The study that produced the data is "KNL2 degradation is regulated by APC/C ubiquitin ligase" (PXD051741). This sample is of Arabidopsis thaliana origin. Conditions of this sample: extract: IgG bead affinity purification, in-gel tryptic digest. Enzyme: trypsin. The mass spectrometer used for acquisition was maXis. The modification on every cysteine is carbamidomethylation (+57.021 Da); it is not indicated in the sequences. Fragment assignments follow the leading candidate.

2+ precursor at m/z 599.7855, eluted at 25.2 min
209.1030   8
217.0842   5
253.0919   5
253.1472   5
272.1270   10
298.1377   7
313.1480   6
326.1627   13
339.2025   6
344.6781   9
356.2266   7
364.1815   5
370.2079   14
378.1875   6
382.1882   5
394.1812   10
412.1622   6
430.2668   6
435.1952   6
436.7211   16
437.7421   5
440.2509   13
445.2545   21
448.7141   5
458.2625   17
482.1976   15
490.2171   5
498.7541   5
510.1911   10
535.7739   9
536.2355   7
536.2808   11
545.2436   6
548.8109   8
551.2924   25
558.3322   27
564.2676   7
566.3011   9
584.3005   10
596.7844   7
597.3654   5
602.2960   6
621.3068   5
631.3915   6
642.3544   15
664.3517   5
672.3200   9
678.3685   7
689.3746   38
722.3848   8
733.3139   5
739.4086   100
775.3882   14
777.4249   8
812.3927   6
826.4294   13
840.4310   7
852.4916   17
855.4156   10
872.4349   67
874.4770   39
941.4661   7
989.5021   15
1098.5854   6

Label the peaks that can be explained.
445.2545 = y4 | 558.3322 = y5 | 689.3746 = y6 | 826.4294 = y7 | 941.4661 = y8 | 564.2676 = y10²⁺ | 510.1911 = b5 | 482.1976 = a5

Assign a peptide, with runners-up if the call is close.
1. ADADHMLGNVR, 99%

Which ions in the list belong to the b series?
b5.